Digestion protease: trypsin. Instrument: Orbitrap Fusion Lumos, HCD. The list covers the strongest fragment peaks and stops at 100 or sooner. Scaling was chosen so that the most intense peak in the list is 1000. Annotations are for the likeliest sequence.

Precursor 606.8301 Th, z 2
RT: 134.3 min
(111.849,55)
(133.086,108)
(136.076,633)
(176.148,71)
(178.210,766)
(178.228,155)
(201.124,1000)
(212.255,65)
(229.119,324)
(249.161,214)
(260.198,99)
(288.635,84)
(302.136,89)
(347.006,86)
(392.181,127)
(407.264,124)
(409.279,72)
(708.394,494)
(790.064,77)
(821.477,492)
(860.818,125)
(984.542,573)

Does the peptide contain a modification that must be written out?
No, there is none to report.

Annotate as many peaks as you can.
y2 = 260.198 | y3 = 407.264 | y6 = 708.394 | y7 = 821.477 | y8 = 984.542 | b2 = 229.119 | b3 = 392.181 | a2 = 201.124 | internal SDV = 302.136 | imm. Y = 136.076

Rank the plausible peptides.
#1 DLYLSDVFLK: secure, 99%

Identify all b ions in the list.
b2 and b3.

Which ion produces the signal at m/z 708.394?
m/z 708.394 is assigned as y6, that is, the last 6 residues (SDVFLK), charge 1+.